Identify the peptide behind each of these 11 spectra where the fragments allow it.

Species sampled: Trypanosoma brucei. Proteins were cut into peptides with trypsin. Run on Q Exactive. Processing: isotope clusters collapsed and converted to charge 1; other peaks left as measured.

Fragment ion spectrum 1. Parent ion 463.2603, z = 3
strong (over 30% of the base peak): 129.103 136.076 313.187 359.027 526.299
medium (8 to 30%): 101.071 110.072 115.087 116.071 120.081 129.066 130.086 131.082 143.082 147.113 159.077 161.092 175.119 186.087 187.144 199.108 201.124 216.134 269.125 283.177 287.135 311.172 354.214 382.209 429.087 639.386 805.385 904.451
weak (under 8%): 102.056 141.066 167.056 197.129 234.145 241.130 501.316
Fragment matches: y1 at 147.113; y6^2 at 382.209; b5^2 at 313.187; y1-H2O at 129.103; y1-NH3 at 130.086; imm. Q at 101.071; imm. E at 102.056
Match: VLQQRKEMIDK
Match confidence: 45%
Other contenders: -

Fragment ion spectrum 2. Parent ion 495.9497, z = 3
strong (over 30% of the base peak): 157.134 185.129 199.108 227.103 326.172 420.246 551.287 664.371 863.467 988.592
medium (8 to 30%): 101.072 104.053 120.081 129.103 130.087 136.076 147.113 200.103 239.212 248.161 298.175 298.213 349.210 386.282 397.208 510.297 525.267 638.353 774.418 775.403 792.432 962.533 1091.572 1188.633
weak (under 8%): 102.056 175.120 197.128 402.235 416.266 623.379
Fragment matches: y1 at 147.113; y2 at 248.161; y3 at 349.210; y4 at 420.246; y5 at 551.287; y6 at 664.371; y7 at 792.432; y8 at 863.467; y9 at 962.533; y10 at 1091.572; y11 at 1188.633; b2 at 185.129; b3 at 298.213; b6 at 623.379; y1-H2O at 129.103; y1-NH3 at 130.087; y4-H2O at 402.235; y7-H2O at 774.418; y7-NH3 at 775.403; a2 at 157.134; int(PE-CO) at 199.108; int(AQ) at 200.103; int(PE) at 227.103; int(PEV) at 326.172; int(PEVA) at 397.208; int(PEVAQ) at 525.267; int(PEVAQI) at 638.353; imm. Q at 101.072; imm. E at 102.056; imm. M at 104.053
Match: AIIPEVAQIMATTK
Match confidence: 99%
Other contenders: -
Monoisotopic mass: 1484.8273 Da; Precursor error: +0.0 ppm; Species: Trypanosoma brucei

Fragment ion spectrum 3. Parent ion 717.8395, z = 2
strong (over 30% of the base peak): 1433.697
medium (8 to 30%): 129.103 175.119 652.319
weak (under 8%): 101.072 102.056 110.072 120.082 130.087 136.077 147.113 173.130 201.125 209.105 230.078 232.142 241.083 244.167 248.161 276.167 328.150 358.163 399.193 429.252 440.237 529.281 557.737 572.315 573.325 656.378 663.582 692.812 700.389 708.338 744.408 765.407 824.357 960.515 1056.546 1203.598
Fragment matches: y1 at 147.113; y2 at 244.167; y6 at 656.378; y1-H2O at 129.103; y1-NH3 at 130.087; imm. Q at 101.072; imm. E at 102.056
Match: M[Oxidation]NQELM[Oxidation]VNAQPK
Match confidence: 90%
Other contenders: -
Monoisotopic mass: 1433.6643 Da; Precursor error: +0.1 ppm; Species: Trypanosoma brucei

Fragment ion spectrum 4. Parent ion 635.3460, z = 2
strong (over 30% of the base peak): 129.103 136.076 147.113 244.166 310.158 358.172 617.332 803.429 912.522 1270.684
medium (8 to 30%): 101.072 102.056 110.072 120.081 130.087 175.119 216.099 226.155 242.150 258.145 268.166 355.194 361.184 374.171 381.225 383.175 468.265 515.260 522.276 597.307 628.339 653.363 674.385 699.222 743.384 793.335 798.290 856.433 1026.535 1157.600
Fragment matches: y1 at 147.113; y2 at 244.166; y5 at 617.332; y8 at 912.522; b3 at 358.172; b6 at 653.363; b9 at 1026.535; y1-H2O at 129.103; y1-NH3 at 130.087; y2-H2O at 226.155; y3-H2O at 355.194; int(PFE) at 374.171; imm. E at 102.056; imm. F at 120.081
Match: KNDPVVPFEPK
Match confidence: 90%
Other contenders: -
Monoisotopic mass: 1268.6765 Da; Precursor error: +0.8 ppm; Species: Trypanosoma brucei

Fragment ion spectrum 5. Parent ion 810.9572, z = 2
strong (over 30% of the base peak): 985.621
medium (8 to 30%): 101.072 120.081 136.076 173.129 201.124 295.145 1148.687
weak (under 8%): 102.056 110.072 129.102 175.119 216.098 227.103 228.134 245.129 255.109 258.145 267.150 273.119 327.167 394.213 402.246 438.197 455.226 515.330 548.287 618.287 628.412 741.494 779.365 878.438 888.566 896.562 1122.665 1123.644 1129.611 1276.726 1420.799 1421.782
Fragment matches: y1 at 175.119; y4 at 402.246; y5 at 515.330; y6 at 628.412; y7 at 741.494; y8 at 888.566; y9 at 985.621; y10 at 1148.687; y13 at 1420.799; b2 at 201.124; b3 at 258.145; b4-H2O at 327.167; b5-H2O at 455.226; b6-H2O at 618.287; a2 at 173.129; int(SQ) at 216.098; int(LGG) at 228.134; int(PF) at 245.129; int(GSQ-H2O) at 255.109; int(GSQ) at 273.119; imm. Q at 101.072; imm. F at 120.081; imm. Y at 136.076
Match: SLGSQYPFLLLGGLR
Match confidence: 99%
Other contenders: -
Monoisotopic mass: 1619.9035 Da; Precursor error: -2.3 ppm; Species: Trypanosoma brucei

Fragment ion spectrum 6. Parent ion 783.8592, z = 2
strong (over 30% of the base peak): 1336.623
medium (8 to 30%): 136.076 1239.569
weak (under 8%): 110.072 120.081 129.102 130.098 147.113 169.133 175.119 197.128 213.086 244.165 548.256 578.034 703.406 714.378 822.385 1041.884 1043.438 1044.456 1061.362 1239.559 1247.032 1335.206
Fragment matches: y1 at 175.119; y8 at 1043.438; y10 at 1239.569; y11 at 1336.623; b2-H2O at 213.086; int(PV-CO) at 169.133; int(PV) at 197.128; imm. Y at 136.076
Match: ETPPVC[Carbamidomethyl]SEYESLR
Match confidence: 90%
Other contenders: -
Monoisotopic mass: 1565.7032 Da; Precursor error: +0.4 ppm; Species: Trypanosoma brucei

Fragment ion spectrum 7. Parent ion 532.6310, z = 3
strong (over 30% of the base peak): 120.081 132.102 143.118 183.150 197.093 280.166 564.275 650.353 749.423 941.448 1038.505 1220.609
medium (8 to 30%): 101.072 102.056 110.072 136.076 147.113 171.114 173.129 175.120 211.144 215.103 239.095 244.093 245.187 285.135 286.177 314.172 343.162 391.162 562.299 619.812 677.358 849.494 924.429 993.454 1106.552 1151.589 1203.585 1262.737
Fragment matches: y1 at 132.102; y2 at 245.187; b2 at 285.135; b8 at 941.448; b9 at 1038.505; b10 at 1151.589; b11^2 at 619.812; b8-NH3 at 924.429; b11-H2O at 1220.609; int(VEN) at 343.162; imm. E at 102.056; imm. H at 110.072; imm. F at 120.081
Match: HFKDAVENPLSLLL
Match confidence: 99%
Other contenders: -
Monoisotopic mass: 1594.8719 Da; Precursor error: -0.5 ppm; Species: Trypanosoma brucei

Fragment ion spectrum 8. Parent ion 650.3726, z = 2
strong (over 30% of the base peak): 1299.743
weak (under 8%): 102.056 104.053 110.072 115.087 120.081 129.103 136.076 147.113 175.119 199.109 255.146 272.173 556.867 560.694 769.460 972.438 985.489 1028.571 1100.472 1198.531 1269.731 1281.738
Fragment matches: y1 at 175.119; y2 at 272.173; y7 at 769.460; b10 at 1028.571; y2-NH3 at 255.146; p at 1299.743
Match: VSTSRPISISPR
Match confidence: 90%
Other contenders: -
Monoisotopic mass: 1298.7306 Da; Precursor error: -0.0 ppm; Species: Trypanosoma brucei

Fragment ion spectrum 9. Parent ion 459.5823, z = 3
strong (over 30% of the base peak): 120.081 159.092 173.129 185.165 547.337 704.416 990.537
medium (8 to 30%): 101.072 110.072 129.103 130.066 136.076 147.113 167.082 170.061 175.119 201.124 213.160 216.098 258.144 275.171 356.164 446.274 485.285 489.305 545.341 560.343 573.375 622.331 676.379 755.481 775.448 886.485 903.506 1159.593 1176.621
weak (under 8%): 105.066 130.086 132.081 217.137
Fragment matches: y1 at 175.119; y4 at 547.337; y5 at 676.379; y6 at 775.448; y7 at 903.506; y8 at 990.537; y9 at 1176.621; b2 at 201.124; y7-NH3 at 886.485; y9-NH3 at 1159.593; a2 at 173.129; int(SQ) at 216.098; imm. Q at 101.072; imm. F at 120.081; imm. W at 159.092
Match: SIWSQVEPFKR
Match confidence: 99%
Other contenders: -
Monoisotopic mass: 1375.7248 Da; Precursor error: +0.2 ppm; Species: Trypanosoma brucei

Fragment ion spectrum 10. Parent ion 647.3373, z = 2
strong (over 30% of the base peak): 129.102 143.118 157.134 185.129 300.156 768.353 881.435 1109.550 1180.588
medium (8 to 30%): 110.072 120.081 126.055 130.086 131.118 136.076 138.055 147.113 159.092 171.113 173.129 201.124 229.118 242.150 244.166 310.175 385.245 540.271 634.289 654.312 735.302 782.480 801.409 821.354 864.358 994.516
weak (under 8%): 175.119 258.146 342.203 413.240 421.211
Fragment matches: y1 at 147.113; y2 at 310.175; y4 at 540.271; y5 at 654.312; y6 at 768.353; y7 at 881.435; y8 at 994.516; y9 at 1109.550; y10 at 1180.588; b2 at 185.129; b3 at 300.156; b4 at 413.240; y1-H2O at 129.102; y1-NH3 at 130.086; y3-H2O at 421.211; a2 at 157.134; a4 at 385.245; int(DI-CO) at 201.124; int(DI) at 229.118; int(DII) at 342.203; imm. Y at 136.076
Match: IADIINNTEYK
Match confidence: 99%
Other contenders: -
Monoisotopic mass: 1292.6612 Da; Precursor error: -0.9 ppm; Species: Trypanosoma brucei

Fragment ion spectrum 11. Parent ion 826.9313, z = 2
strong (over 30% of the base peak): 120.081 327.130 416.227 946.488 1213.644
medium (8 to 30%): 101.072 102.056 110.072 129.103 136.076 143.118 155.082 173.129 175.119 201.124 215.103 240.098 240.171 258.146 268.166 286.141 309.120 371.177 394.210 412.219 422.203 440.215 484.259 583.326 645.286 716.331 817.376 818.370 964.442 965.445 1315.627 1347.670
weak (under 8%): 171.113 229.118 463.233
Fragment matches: y4 at 463.233; y8 at 946.488; y11 at 1213.644; b2 at 240.098; b3 at 327.130; b4 at 440.215; y1-H2O at 129.103; b3-H2O at 309.120; b4-H2O at 422.203; a4 at 412.219; int(LPG) at 268.166; int(IPC[Carbamidomethyl]) at 371.177; int(IPC[Carbamidomethyl]L) at 484.259; int(PC[Carbamidomethyl]LLV) at 583.326; imm. Q at 101.072
Match: [Gln->pyro-Glu]-QQSLPGIPC[Carbamidomethyl]LLVGC[Carbamidomethyl]K
Match confidence: 90%
Other contenders: -
Monoisotopic mass: 1651.8426 Da; Precursor error: +3.3 ppm; Species: Trypanosoma brucei